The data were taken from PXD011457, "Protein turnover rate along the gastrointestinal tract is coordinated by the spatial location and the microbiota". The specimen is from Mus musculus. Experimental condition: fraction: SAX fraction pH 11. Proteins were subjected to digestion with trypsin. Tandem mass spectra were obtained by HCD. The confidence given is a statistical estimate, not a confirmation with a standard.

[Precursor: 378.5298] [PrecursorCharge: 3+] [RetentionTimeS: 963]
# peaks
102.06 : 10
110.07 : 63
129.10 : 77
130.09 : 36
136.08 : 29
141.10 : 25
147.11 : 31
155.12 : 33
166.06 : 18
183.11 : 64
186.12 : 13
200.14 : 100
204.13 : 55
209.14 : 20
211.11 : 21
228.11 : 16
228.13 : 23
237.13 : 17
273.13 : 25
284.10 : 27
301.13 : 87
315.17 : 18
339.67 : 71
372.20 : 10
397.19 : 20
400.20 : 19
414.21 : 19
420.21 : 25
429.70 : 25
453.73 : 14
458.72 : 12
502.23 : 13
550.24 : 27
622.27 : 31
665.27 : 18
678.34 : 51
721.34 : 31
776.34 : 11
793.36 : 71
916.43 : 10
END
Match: LNIDTRNC(+57.02)K (firm)
Modifications: carbamidomethylation on C8
Molecular formula: C45H80N16O16S
Matched intensity: 43%
Bonds covered: 4 of 8
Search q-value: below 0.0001
Order not shown by the fragments: L1-N2, T5-C8
Ion assignments: y1+ (147.11), y5+ (678.34), y5++ (339.67), y6+ (793.36), y6++ (397.19), y7++ (453.73), b2+ (228.13), y1-H2O+ (129.10), y1-NH3+ (130.09), y6-NH3+ (776.34), y8-NH3++ (502.23), b2-NH3+ (211.11), a2+ (200.14), internal TRN (372.20)
Further peaks fit a co-eluting peptide: LYHVSDSEGK (3+, m/z 378.85): y2+ (204.13), b3+ (414.21), y4+ (420.21), y6+ (622.27), y7+ (721.34)